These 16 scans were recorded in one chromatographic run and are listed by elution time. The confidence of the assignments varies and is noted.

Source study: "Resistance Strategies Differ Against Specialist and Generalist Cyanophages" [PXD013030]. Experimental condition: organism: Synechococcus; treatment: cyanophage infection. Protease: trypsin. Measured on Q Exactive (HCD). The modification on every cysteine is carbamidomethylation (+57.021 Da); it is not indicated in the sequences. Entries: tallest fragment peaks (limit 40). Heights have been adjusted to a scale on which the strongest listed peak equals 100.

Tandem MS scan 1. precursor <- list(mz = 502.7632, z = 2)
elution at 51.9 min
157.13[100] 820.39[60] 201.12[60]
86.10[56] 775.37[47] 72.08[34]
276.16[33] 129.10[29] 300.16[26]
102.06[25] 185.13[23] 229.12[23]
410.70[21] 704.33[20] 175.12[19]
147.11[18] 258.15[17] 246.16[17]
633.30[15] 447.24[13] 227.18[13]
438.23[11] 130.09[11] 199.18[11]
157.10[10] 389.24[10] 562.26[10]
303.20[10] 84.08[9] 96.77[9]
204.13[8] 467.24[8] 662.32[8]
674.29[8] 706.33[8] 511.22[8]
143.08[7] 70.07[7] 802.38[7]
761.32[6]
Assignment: AIGTSHGAYK
Estimated confidence: confident, 99%
Modified residues: none | Precursor mass error: +3.1 ppm | Intensity explained: 43% | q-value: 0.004 | Peptide ends: one end was not made by the enzyme | Order taken from the database: G3-T4, S5-H6, G7-Y9
Peak labels: 84.08 -> immonium K-NH3; 86.10 -> immonium L/I; 129.10 -> y1-H2O; 130.09 -> y1-NH3; 147.11 -> y1; 157.13 -> a2; 185.13 -> b2; 410.70 -> y8++; 438.23 -> y4; 467.24 -> y9++; 662.32 -> y6; 802.38 -> y8-H2O; 820.39 -> y8

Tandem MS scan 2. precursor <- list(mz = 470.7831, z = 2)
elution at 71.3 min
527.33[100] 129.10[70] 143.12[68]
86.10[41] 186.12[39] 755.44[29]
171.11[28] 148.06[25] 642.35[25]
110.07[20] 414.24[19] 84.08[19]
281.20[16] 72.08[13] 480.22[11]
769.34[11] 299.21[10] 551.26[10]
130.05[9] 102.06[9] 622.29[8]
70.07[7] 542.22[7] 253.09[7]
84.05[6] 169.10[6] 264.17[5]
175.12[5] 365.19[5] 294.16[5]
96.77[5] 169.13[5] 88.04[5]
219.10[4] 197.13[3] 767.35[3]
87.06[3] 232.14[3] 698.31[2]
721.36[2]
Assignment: GKLDPVVGR
Estimated confidence: confident, 99%
Modified residues: none | Precursor mass error: +1.6 ppm | Intensity explained: 52% | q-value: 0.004 | Peptide ends: one end was not made by the enzyme | Order taken from the database: G1-K2, P5-V7
Peak labels: 70.07 -> immonium P; 72.08 -> immonium V; 84.08 -> immonium K-NH3; 86.10 -> immonium L/I; 88.04 -> immonium D; 169.10 -> b2-NH3; 169.13 -> int(PV-CO); 175.12 -> y1; 186.12 -> b2; 197.13 -> int(PV); 232.14 -> y2; 264.17 -> y5++; 281.20 -> b3-H2O; 299.21 -> b3; 414.24 -> b4; 527.33 -> y5; 642.35 -> y6; 755.44 -> y7

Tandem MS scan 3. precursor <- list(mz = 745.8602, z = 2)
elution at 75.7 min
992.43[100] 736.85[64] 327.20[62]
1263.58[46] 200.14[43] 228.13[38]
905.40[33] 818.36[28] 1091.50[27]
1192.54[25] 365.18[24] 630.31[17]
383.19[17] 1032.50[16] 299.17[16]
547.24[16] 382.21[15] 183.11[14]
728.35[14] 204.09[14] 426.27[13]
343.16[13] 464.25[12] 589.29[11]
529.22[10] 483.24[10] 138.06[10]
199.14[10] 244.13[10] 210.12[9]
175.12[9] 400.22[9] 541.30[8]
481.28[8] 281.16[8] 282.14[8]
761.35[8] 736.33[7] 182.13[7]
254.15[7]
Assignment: no peptide assigned

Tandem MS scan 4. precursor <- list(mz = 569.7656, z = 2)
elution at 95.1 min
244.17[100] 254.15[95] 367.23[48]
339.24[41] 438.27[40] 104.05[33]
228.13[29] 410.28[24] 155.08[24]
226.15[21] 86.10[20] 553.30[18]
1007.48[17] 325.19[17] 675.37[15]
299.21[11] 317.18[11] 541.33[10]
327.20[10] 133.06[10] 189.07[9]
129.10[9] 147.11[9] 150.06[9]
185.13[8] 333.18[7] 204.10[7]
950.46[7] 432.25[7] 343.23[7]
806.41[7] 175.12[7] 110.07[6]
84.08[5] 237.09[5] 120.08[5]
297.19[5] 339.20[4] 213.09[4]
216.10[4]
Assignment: MGGSMGSVVGEK
Estimated confidence: probable, 95%
Modified residues: none | Precursor mass error: +0.7 ppm | Intensity explained: 17% | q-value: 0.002 | Peptide ends: one end was not made by the enzyme | Order taken from the database: G3-S4, G6-V8, G10-E11
Peak labels: 84.08 -> immonium K-NH3; 104.05 -> immonium M; 129.10 -> y1-H2O; 147.11 -> y1; 189.07 -> b2; 333.18 -> y3; 432.25 -> y4; 675.37 -> y7; 806.41 -> y8; 950.46 -> y10; 1007.48 -> y11

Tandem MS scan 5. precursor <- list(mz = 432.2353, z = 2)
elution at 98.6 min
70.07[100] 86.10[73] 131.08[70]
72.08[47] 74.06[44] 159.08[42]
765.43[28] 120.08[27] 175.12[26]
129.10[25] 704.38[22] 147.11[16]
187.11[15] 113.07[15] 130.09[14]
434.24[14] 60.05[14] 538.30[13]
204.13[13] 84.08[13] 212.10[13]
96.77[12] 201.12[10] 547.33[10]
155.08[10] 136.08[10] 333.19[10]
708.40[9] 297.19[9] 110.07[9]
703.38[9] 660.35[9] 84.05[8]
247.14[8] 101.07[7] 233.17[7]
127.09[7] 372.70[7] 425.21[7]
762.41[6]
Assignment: TGSAITWK
Estimated confidence: confident, 99%
Modified residues: none | Precursor mass error: +1.4 ppm | Intensity explained: 44% | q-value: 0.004 | Peptide ends: one end was not made by the enzyme | Order taken from the database: S3-A4
Peak labels: 60.05 -> immonium S; 74.06 -> a1; 84.08 -> immonium K-NH3; 86.10 -> immonium L/I; 129.10 -> y1-H2O; 130.09 -> y1-NH3; 131.08 -> a2; 147.11 -> y1; 159.08 -> b2; 333.19 -> y2; 372.70 -> y7-H2O++; 434.24 -> y3; 547.33 -> y4; 762.41 -> y7

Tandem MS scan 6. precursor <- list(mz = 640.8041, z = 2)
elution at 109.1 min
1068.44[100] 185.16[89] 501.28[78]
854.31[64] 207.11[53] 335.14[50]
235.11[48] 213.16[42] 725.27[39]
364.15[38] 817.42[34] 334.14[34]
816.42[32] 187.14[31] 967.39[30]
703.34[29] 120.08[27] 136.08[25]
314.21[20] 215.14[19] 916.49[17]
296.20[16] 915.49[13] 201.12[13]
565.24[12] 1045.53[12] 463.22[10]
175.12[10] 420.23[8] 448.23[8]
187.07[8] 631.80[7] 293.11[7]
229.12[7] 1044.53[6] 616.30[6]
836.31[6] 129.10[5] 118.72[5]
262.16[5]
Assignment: VITLECTECR
Estimated confidence: confident, 99%
Modified residues: only the fixed ones | Precursor mass error: +2.8 ppm | Intensity explained: 46% | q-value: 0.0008 | Peptide ends: one end was not made by the enzyme | Order taken from the database: V1-I2, T7-C9
Peak labels: 175.12 -> y1; 185.16 -> a2; 187.14 -> int(IT-CO); 213.16 -> b2; 215.14 -> int(IT); 296.20 -> b3-H2O; 314.21 -> b3; 565.24 -> y4; 631.80 -> p-H2O++; 725.27 -> y5; 836.31 -> y6-H2O; 854.31 -> y6; 967.39 -> y7; 1068.44 -> y8

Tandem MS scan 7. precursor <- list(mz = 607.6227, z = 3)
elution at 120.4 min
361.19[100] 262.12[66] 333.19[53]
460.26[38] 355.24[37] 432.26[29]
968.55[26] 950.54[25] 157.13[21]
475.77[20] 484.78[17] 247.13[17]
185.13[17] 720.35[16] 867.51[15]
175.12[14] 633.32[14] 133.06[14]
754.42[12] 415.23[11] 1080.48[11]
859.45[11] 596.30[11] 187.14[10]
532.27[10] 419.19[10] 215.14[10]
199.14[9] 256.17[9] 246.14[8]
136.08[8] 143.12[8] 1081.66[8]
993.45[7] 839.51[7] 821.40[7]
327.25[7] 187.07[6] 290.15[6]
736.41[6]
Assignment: ALAAGQ(deam)EVSGDTSTLEDR
Estimated confidence: probable, 85%
Alternative assignments: ALAAGQEVSGDTSTLEDR isolated at M+1 - unlikely, 5%
Modified residues: deamidation on Q6 | Precursor mass error: +1.5 ppm | Intensity explained: 19% | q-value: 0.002 | Order taken from the database: A1-L2, A4-V8, G10-D11
Peak labels (top candidate): 157.13 -> a2; 175.12 -> y1; 185.13 -> b2; 256.17 -> b3; 290.15 -> y2; 419.19 -> y3; 532.27 -> y4; 633.32 -> y5; 720.35 -> y6; 821.40 -> y7; 993.45 -> y9; 1080.48 -> y10

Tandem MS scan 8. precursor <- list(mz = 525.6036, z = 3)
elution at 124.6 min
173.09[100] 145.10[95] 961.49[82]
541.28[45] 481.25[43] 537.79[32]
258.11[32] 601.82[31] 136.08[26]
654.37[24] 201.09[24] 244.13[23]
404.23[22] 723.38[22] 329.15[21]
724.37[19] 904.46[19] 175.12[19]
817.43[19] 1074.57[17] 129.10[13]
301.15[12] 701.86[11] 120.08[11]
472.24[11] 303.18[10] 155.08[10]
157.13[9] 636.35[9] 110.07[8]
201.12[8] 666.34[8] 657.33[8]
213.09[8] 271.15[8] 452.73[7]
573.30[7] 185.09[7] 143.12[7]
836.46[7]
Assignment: no peptide assigned

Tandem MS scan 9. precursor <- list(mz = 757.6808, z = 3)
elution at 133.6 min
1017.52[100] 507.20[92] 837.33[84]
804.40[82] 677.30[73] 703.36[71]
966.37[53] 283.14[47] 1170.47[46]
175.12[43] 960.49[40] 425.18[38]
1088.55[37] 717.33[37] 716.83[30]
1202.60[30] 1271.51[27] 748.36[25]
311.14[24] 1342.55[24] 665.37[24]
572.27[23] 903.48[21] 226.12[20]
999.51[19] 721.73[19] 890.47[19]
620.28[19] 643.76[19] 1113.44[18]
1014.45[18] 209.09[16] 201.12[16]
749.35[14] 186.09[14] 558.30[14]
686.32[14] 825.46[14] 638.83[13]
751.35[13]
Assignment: NKDDVKEVATGFECGIGCDR isolated at M+1
Estimated confidence: confident, 99%
Modified residues: only the fixed ones | Intensity explained: 42% | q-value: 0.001 | Order taken from the database: N1-K2, D3-V5, K6-V8, G17-D19
Peak labels: 175.12 -> y1; 226.12 -> b2-NH3; 507.20 -> y4; 572.27 -> b5; 620.28 -> y5; 677.30 -> y6; 751.35 -> p-H2O+++; 837.33 -> y7; 966.37 -> y8; 999.51 -> b9; 1014.45 -> y18++; 1113.44 -> y9; 1170.47 -> y10; 1271.51 -> y11; 1342.55 -> y12

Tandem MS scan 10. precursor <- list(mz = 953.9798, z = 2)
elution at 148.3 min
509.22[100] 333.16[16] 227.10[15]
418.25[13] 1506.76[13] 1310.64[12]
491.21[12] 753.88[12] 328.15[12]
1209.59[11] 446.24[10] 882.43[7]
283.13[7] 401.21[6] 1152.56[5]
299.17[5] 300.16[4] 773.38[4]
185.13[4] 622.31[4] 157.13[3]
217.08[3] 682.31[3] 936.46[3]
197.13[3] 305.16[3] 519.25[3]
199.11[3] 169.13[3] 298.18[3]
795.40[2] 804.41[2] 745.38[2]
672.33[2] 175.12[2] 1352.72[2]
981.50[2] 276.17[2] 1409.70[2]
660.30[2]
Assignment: ALN(deam)TPVTGGNVSLYNETR
Estimated confidence: confident, 98%
Modified residues: deamidation on N3 | Precursor mass error: +1.0 ppm | Intensity explained: 31% | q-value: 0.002 | Order taken from the database: A1-L2, G9-N10, N15-E16
Peak labels: 157.13 -> a2; 175.12 -> y1; 185.13 -> b2; 276.17 -> y2; 283.13 -> b3-NH3; 298.18 -> int(TPV); 300.16 -> b3; 519.25 -> y4; 682.31 -> y5; 753.88 -> y14++; 795.40 -> y6; 804.41 -> y15++; 882.43 -> y7; 981.50 -> y8; 1152.56 -> y10; 1209.59 -> y11; 1310.64 -> y12; 1409.70 -> y13; 1506.76 -> y14

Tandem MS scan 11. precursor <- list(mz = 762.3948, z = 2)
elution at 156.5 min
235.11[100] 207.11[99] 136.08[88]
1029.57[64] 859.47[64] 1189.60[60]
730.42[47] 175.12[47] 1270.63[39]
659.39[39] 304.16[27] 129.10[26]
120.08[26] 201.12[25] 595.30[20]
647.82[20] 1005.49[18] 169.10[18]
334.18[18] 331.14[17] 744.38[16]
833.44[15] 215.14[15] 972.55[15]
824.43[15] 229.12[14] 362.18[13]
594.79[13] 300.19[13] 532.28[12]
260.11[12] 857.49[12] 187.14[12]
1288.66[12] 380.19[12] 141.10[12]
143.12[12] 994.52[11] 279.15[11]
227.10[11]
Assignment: AYVCGLEAGNSLLR isolated at M+1
Estimated confidence: confident, 99%
Modified residues: only the fixed ones | Intensity explained: 63% | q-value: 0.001 | Order taken from the database: A1-Y2, G9-L13
Peak labels: 136.08 -> immonium Y; 175.12 -> y1; 201.12 -> int(SL); 207.11 -> a2; 235.11 -> b2; 260.11 -> int(VC); 331.14 -> int(CGL); 334.18 -> b3; 659.39 -> y6; 730.42 -> y7; 859.47 -> y8; 972.55 -> y9; 1029.57 -> y10; 1189.60 -> y11; 1288.66 -> y12

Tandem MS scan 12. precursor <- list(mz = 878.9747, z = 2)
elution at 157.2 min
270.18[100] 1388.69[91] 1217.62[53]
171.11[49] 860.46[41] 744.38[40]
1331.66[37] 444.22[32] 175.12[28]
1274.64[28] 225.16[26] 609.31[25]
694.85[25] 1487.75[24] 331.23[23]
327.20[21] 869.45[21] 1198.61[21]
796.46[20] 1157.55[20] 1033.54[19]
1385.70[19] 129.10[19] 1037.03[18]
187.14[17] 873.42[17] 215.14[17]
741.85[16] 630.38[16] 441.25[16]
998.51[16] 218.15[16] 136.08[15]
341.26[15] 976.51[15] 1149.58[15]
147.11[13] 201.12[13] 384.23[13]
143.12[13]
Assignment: VAVVGGGPAGSCAAE(me)TLVK
Estimated confidence: unlikely, 35%
Peak labels: 129.10 -> y1-H2O; 143.12 -> a2; 147.11 -> y1; 171.11 -> b2; 187.14 -> int(TL-CO); 215.14 -> int(TL); 270.18 -> b3; 327.20 -> int(AVVG); 341.26 -> y3-H2O; 609.31 -> y12++; 694.85 -> y15++; 744.38 -> y16++; 1217.62 -> y12; 1274.64 -> y13; 1331.66 -> y14; 1388.69 -> y15; 1487.75 -> y16

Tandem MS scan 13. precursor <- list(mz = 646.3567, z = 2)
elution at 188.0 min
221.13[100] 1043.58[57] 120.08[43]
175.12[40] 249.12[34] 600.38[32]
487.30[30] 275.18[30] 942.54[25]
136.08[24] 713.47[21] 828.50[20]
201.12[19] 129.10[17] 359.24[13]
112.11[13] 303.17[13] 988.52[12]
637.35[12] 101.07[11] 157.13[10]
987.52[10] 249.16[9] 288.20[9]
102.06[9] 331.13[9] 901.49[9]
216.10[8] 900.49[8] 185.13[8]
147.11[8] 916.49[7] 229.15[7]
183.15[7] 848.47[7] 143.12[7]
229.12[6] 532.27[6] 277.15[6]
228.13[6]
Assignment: TFTNDLIQAIR
Estimated confidence: confident, 99%
Modified residues: none | Precursor mass error: +4.4 ppm | Intensity explained: 70% | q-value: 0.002 | Peptide ends: one end was not made by the enzyme | Order taken from the database: T1-F2
Peak labels: 101.07 -> immonium Q; 120.08 -> immonium F; 157.13 -> int(AI-CO); 175.12 -> y1; 185.13 -> int(AI); 201.12 -> int(DL-CO); 216.10 -> int(TN); 221.13 -> a2; 229.12 -> int(DL); 249.12 -> b2; 288.20 -> y2; 331.13 -> int(TND); 359.24 -> y3; 487.30 -> y4; 600.38 -> y5; 637.35 -> p-H2O++; 713.47 -> y6; 828.50 -> y7; 942.54 -> y8; 1043.58 -> y9

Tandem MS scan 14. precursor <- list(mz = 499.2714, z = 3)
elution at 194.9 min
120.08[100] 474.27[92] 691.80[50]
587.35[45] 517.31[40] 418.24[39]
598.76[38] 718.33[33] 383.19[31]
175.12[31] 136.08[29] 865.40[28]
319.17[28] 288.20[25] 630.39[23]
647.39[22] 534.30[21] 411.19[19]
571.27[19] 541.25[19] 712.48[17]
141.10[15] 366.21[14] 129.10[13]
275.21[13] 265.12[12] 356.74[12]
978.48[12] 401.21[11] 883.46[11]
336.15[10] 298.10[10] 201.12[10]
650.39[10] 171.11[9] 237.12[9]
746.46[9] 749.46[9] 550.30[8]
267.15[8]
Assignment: RMPDAFFLVVGSR isolated at M+1
Estimated confidence: confident, 99%
Modified residues: none | Intensity explained: 38% | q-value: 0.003 | Order taken from the database: R1-A5, G11-S12
Peak labels: 120.08 -> immonium F; 175.12 -> y1; 319.17 -> y3; 401.21 -> y4-NH3; 418.24 -> y4; 517.31 -> y5; 571.27 -> b5; 630.39 -> y6; 718.33 -> b6; 865.40 -> b7; 978.48 -> b8

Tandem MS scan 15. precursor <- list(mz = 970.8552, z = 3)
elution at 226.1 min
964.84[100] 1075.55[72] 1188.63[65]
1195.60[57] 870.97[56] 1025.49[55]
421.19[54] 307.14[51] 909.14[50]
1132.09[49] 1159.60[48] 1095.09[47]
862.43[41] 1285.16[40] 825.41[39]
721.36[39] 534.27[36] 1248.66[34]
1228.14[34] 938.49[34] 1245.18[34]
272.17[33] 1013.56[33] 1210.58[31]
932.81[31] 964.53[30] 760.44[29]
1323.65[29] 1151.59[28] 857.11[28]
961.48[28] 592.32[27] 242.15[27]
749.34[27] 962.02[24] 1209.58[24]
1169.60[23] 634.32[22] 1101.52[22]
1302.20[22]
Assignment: IAGVNHEYATIPGVREDVLDILLNCK isolated at M+1
Estimated confidence: probable, 90%
Modified residues: only the fixed ones | Intensity explained: 70% | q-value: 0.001 | Order taken from the database: A9-I11, P12-G13, V14-V18, L19-D20, C25-K26
Peak labels: 242.15 -> b3; 307.14 -> y2; 421.19 -> y3; 534.27 -> y4; 592.32 -> b6; 721.36 -> b7; 760.44 -> y6; 870.97 -> y15++; 909.14 -> y24+++; 932.81 -> y25+++; 961.48 -> b18++; 964.84 -> p-NH3+++; 1013.56 -> y18++; 1075.55 -> b20++; 1095.09 -> y19++; 1132.09 -> b21++; 1151.59 -> b11-H2O; 1159.60 -> y20++; 1169.60 -> b11; 1188.63 -> b22++; 1228.14 -> y21++; 1245.18 -> b23++; 1248.66 -> b12-H2O; 1285.16 -> y22++; 1302.20 -> b24++; 1323.65 -> b13

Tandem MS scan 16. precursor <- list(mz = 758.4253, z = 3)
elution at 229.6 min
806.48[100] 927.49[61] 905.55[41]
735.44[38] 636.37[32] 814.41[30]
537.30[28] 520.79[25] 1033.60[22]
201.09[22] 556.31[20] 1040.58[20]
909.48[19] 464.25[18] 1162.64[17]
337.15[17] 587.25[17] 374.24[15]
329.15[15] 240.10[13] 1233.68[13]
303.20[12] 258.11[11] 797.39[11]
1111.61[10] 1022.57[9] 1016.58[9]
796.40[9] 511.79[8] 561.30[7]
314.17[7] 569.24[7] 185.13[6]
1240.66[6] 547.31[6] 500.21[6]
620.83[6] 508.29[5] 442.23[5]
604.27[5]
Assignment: QP(ox)QFSPLILAEQVAVVYAGVK
Estimated confidence: possible, 50%
Peak labels: 185.13 -> int(LA); 201.09 -> int(AE); 240.10 -> int(EQ-H2O); 258.11 -> int(EQ); 303.20 -> y3; 314.17 -> int(LAE); 329.15 -> int(AEQ); 374.24 -> y4; 442.23 -> int(LAEQ); 500.21 -> b4-NH3; 537.30 -> y5; 587.25 -> b5-NH3; 604.27 -> b5; 636.37 -> y6; 735.44 -> y7; 796.40 -> b7-H2O; 797.39 -> b7-NH3; 806.48 -> y8; 814.41 -> b7; 905.55 -> y9; 909.48 -> b8-H2O; 927.49 -> b8; 1016.58 -> y19++; 1022.57 -> b9-H2O; 1033.60 -> y10; 1040.58 -> b9; 1111.61 -> b10; 1162.64 -> y11; 1233.68 -> y12; 1240.66 -> b11